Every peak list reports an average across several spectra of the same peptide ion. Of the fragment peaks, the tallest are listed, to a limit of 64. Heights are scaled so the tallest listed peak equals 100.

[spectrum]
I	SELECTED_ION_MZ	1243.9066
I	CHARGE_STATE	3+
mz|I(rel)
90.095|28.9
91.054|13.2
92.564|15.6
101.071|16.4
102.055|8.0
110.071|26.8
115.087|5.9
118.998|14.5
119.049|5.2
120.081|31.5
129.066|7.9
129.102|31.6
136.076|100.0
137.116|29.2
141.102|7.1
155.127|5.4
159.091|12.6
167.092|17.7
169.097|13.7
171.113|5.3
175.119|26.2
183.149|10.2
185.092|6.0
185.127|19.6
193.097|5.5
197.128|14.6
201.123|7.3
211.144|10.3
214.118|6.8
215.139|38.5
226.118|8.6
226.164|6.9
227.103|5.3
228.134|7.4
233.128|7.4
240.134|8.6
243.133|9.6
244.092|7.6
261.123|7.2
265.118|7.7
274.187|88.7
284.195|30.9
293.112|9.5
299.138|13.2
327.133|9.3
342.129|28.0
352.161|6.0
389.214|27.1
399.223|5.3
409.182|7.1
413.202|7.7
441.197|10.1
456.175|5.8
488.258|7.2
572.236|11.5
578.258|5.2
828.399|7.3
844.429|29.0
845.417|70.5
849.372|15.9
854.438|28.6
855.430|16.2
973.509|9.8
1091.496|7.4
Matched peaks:
- y(1), 175.119
- y(2), 274.187
- y(3), 389.214
- y(7), 845.417
- y(8), 973.509
- b(2), 243.133
- a(1), 102.055
- a(2), 215.139
- int IP-CO, 183.149
- int IP, 211.144
- int IN, 228.134
- int PY-CO, 233.128
- int N(deam)Q, 244.092
- int PY, 261.123
- int TY, 265.118
- int YE, 293.112
- int YY-CO, 299.138
- int YY, 327.133
- int PDE, 342.129
- int HVD, 352.161
- int PDEV, 441.197
- int YYE, 456.175
- int PPFN(deam)D, 572.236
- int PDEVH, 578.258
- imm Q, 101.071
- imm H, 110.071
- imm F, 120.081
- imm Y, 136.076
Putative peptide: EIPDEVHVDPYLC(cam)TYYYEINN(deam)QKPPFN(deam)DVR
Confidence: 0.35
Could also be: EIPDEVHVDPYLC(cam)TYYYEIN(deam)NQKPPFN(deam)DVR (0.25)

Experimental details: Derived from Escherichia coli. The fragments were produced by HCD.